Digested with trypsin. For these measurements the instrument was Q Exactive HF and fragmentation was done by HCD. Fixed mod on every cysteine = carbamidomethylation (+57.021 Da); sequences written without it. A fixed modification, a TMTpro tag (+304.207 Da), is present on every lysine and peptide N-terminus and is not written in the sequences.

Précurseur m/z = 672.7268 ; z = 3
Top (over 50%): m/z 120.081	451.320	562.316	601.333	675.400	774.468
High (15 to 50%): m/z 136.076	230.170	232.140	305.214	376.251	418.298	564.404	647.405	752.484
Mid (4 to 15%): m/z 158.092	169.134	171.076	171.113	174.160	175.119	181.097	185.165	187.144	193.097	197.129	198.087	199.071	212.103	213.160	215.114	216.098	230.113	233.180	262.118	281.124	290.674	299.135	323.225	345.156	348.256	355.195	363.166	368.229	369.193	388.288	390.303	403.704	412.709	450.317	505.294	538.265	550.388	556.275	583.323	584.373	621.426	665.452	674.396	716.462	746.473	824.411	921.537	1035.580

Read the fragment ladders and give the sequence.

Precursor neutral mass is 2015.159 Da (m/z 672.7268, charge state 3+).

y ladder as read from the C-terminus, with water plus a proton (19.018) as the base:
y1 451.320: +432.302 = K(+304.21)
y2 564.404: +113.084 = L/I
y3 665.452: +101.048 = T
y4 752.484: +87.032 = S
Going from the last y ion to the whole peptide (MH+): 1263.68 = a gap (residues unknown)

b ions in order from the N-terminus, measured from a proton (1.007):
b1 376.251: +375.244 = A with the terminal +304.21
b2 505.294: +129.043 = E
b3 562.316: +57.022 = G
b4 675.400: +113.084 = L/I
b5 774.468: +99.068 = V
b6 921.537: +147.069 = F
b7 1035.580: +114.043 = N

Joining the ladders at b 1035.580 and y 752.484: 229.11 = a gap, perhaps Q + T

Result: AEGLVFN[229.11]STLK, incomplete where a mass is shown. Read L as L or I.

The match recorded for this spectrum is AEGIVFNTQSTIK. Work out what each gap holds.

Gap 229.11 -> TQ (229.106)
The whole peptide comes to 2015.155 Da, against 2015.159 measured.

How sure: firm, 99%
What each peak is: {"451.320": "y1", "564.404": "y2", "665.452": "y3", "752.484": "y4", "376.251": "b1", "505.294": "b2", "562.316": "b3", "675.400": "b4", "774.468": "b5", "921.537": "b6", "1035.580": "b7", "368.229": "y4-NH3++", "348.256": "a1", "647.405": "a4", "746.473": "a5", "171.113": "internal GI", "185.165": "internal IV-CO", "198.087": "internal NT-H2O", "212.103": "internal TQ-H2O", "213.160": "internal IV", "216.098": "internal NT", "230.113": "internal TQ", "262.118": "internal FN", "345.156": "internal FNT-H2O", "363.166": "internal FNT", "120.081": "F immonium", "305.214": "intact tag"}